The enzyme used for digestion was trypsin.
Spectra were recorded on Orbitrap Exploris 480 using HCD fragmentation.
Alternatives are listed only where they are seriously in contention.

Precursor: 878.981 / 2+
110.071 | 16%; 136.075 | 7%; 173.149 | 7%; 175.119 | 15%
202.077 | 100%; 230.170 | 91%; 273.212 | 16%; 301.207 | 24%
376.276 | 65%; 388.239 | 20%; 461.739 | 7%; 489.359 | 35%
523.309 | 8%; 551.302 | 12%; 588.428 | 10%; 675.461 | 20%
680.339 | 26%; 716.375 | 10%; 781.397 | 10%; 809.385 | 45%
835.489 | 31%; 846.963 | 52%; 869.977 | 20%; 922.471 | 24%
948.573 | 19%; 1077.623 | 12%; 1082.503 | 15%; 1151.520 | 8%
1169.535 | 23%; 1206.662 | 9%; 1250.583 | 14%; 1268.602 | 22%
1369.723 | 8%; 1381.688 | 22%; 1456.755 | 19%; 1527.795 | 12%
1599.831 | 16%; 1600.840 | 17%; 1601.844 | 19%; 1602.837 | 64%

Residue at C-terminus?
Lysine, symbol K.

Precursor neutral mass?
Result 1755.947 Da; calc: (m/z − 1.00728) × 2.

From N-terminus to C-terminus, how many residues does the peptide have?
It has 11 residues.

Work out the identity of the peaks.
  376.276 y1
  489.359 y2
  588.428 y3
  675.461 y4
  835.489 y5
  948.573 y6
  1077.623 y7
  1206.662 y8
  1369.723 y9
  1456.755 y10
  301.207 b1
  388.239 b2
  551.302 b3
  680.339 b4
  809.385 b5
  922.471 b6
  1082.503 b7
  1169.535 b8
  1268.602 b9
  1381.688 b10
  1151.520 b8-H2O
  1250.583 b9-H2O
  273.212 a1
  523.309 a3
  781.397 a5
  869.977 precursor-H2O^2+
  136.075 Y immonium
  230.170 tag ion

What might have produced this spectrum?
(+229.16)-ASYEEIC(+57.02)SVIK(+229.16) 99%

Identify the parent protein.
Glyceraldehyde-3-phosphate dehydrogenase (gap, A0A411DKE2, Chryseobacterium indologenes), residues 253 to 263.

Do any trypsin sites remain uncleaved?
No site was missed.

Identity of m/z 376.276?
For m/z 376.276, the assignment is y1: the last residue (K), charge 1+.

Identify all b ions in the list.
b1, b2, b3, b4, b5, b6, b7, b8, b9 and b10.